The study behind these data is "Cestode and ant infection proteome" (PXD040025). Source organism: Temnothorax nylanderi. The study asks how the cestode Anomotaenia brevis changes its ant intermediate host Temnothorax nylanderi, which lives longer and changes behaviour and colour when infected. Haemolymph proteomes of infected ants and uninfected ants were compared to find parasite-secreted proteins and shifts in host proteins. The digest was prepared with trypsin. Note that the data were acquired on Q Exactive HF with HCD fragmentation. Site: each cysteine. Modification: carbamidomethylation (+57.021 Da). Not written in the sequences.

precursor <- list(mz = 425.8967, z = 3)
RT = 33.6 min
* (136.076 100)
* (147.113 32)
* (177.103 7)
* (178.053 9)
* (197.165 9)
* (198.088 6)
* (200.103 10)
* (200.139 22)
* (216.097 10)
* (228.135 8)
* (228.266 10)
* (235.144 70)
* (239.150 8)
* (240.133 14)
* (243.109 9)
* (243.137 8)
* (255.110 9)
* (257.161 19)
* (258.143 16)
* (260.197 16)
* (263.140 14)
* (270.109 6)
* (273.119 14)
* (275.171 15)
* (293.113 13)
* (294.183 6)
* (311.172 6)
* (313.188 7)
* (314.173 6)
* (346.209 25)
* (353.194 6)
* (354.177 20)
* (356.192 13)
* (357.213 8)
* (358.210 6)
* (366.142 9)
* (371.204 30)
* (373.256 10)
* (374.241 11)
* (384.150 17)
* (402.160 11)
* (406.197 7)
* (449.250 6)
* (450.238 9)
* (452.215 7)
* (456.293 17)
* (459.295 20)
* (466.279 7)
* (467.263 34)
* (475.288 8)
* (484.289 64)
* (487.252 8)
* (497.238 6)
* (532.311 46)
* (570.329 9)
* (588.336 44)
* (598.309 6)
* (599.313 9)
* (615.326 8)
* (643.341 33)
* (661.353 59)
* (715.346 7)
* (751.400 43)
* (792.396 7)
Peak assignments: y1 (147.113), y2 (260.197), y3 (374.241), y4 (475.288), y5 (532.311), y6 (661.353), y7 (792.396), b2 (257.161), b3 (371.204), b4 (484.289), b5 (615.326), y3-NH3 (357.213), y5-NH3^2 (258.143), y6-H2O (643.341), b2-H2O (239.150), b2-NH3 (240.133), b3-H2O (353.194), b3-NH3 (354.177), b3-H2O^2 (177.103), b4-H2O (466.279), b4-NH3 (467.263), a4 (456.293), int TN-H2O (198.088), int NL-CO (200.139), int TN (216.097), int NL (228.135), int QN (243.109), int GTN-H2O (255.110), int GTN (273.119), int QNL (356.192), int EGTN (402.160)
Assignment: KQNLMEGTNIK
Match probability: 0.99
PTMs: none; Molecular formula: C53H94N16O18S; Mass error: +2.3 ppm; Explained intensity: 52%; Bond coverage: 9 of 10; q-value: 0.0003; Order taken from the database: K1-Q2
Another precursor seems to contribute: VYELAQK/2 at m/z 425.74, with b2 (263.140), y2 (275.171), y3 (346.209), y4 (459.295), y5 (588.336), y6 (751.400)